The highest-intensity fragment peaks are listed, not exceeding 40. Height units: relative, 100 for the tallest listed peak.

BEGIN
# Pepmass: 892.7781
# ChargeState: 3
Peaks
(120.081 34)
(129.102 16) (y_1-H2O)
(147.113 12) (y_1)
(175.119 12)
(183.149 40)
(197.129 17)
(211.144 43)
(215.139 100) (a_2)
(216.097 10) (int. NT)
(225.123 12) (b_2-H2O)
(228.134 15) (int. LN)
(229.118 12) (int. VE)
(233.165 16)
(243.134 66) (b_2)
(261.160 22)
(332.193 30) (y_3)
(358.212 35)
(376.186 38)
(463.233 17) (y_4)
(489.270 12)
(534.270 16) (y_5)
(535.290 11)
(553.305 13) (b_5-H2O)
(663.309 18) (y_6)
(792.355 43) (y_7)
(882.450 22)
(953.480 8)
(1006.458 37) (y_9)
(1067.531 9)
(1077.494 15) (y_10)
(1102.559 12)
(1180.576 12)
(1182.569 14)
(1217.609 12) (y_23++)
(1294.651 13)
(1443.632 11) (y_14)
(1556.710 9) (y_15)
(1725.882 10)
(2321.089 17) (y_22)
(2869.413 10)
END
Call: ELLNTLADHLLAN[Ammonia-loss]TPADVEEAMGQK
P(correct): 70%

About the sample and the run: Sample: Bacillus subtilis subsp. subtilis str. 168. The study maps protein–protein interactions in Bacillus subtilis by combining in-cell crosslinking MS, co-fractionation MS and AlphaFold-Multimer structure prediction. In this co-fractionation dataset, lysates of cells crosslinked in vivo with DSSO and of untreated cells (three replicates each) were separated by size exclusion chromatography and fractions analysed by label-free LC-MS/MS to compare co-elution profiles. Conditions of this sample: strain: 168. Cleavage enzyme: trypsin. Recorded on Q Exactive.